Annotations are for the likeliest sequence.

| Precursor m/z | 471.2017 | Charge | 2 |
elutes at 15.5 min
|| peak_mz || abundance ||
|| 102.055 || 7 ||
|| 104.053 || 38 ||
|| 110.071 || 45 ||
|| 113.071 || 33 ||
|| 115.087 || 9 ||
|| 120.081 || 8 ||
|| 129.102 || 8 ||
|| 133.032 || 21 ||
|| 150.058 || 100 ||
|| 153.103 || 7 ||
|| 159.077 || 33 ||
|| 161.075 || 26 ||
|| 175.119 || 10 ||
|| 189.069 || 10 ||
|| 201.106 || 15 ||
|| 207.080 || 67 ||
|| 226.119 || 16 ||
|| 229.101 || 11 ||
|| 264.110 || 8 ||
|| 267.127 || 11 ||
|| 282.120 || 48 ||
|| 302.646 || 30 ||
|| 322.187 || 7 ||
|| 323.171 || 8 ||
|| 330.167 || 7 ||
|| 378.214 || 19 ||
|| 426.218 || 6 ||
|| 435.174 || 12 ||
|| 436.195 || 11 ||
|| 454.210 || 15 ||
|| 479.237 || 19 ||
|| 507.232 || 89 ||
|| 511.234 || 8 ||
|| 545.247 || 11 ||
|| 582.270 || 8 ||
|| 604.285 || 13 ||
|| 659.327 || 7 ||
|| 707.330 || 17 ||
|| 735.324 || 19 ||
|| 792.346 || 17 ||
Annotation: 150.06 [y1], 207.08 [y2], 435.17 [y4], 282.12 [b3], 436.20 [b5], 507.23 [b6], 604.29 [b7], 302.65 [b7(2+)], 735.32 [b8], 792.35 [b9], 189.07 [y2-18], 264.11 [b3-18], 479.24 [a6], 707.33 [a8], 201.11 [int PM-28], 226.12 [int PGA], 229.10 [int PM], 323.17 [int PGAP], 454.21 [int PGAPM], 511.23 [int PGAPMG], 104.05 [imm. M], 110.07 [imm. H]
Peptide call: SGHPGAPMGM (firm, 99%)
Modified residues: none
Error: -0.7 ppm
Bonds covered: 6 of 9
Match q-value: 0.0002
Measured neutral mass: 940.389 Da

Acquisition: Proteolytic enzyme: trypsin. Tandem mass spectra were obtained by HCD.